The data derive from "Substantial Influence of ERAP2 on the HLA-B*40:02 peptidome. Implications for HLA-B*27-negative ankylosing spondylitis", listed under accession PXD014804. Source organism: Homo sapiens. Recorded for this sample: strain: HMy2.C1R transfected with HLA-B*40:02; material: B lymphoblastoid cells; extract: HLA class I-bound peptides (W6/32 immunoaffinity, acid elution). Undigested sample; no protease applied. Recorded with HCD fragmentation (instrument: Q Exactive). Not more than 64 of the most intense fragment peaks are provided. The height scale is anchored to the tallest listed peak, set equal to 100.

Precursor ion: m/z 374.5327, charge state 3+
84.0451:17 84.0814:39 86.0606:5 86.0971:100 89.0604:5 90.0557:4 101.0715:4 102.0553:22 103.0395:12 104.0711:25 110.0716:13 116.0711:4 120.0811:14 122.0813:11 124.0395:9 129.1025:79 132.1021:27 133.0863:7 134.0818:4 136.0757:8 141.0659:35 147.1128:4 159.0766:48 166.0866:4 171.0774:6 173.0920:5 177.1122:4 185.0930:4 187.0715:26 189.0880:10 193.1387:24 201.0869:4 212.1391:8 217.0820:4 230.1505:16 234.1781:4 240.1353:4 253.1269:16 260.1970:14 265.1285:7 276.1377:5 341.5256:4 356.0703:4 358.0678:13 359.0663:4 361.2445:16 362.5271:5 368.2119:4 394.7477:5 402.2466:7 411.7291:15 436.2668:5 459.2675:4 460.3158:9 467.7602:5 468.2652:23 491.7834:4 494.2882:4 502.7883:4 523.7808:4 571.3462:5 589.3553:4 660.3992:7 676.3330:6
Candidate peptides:
- GEM(ox)KAEVTKL	0.99
Modifications: oxidation on M3 | Calculated monoisotopic mass: 1120.5798 Da | Explained intensity: 45% | Cleavages seen: 8 of 9 | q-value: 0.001 | Source protein: CDK5 regulatory subunit-associated protein 2 (CDK5RAP2, Q96SN8) | Protein positions: 1819-1828 | Protein's organism: Homo sapiens | Observed mass: 1120.576 Da
Interpreted peaks: 132.1021 is y1; 260.1970 is y2; 361.2445 is y3; 460.3158 is y4; 589.3553 is y5; 660.3992 is y6; 394.7477 is y7++; 468.2652 is y8++; 187.0715 is b2; 571.3462 is y5-H2O; 436.2668 is y8-CH4SO++; 523.7808 is y9-H2O++; 159.0766 is a2; 84.0451 is Imm-E-H2O; 84.0814 is Imm-K-NH3; 86.0971 is Imm-L/I; 102.0553 is Imm-E